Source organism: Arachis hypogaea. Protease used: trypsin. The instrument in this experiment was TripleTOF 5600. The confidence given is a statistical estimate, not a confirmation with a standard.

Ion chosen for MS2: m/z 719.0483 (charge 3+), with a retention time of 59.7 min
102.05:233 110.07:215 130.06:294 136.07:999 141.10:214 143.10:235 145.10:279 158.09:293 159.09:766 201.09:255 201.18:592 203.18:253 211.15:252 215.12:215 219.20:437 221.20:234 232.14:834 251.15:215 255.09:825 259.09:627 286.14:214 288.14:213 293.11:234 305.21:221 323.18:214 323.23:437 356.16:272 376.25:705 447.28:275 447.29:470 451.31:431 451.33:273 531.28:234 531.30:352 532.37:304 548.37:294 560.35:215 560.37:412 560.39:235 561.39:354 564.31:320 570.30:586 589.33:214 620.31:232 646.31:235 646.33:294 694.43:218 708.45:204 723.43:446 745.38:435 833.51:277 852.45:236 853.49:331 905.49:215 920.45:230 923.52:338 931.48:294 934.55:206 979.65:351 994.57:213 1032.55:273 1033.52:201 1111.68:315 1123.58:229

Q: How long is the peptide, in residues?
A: The peptide has 17 residues.

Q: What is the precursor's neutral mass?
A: Using (m/z − 1.00728) × 3, the mass is 2154.123 Da.

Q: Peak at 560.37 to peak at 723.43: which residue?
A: Difference 163.06, in line with tyrosine (Y) (residue mass 163.06).

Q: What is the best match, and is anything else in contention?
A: {"[+304.2054]-AALYEAAETWVDALN[+0.9840]GR": "98%"}

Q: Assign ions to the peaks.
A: 232.14 -> y(2) | 531.28 -> y(5) | 646.31 -> y(6) | 745.38 -> y(7) | 931.48 -> y(8) | 376.25 -> b(1) | 447.29 -> b(2) | 560.37 -> b(3) | 723.43 -> b(4) | 923.52 -> b(6) | 994.57 -> b(7) | 1123.58 -> b(8) | 158.09 -> y(1)-NH3 | 215.12 -> y(2)-NH3 | 532.37 -> a(3) | 102.05 -> imm E | 136.07 -> imm Y | 159.09 -> imm W

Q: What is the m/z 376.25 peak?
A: Identity of m/z 376.25: b(1) - the first residue (A), charge 1+.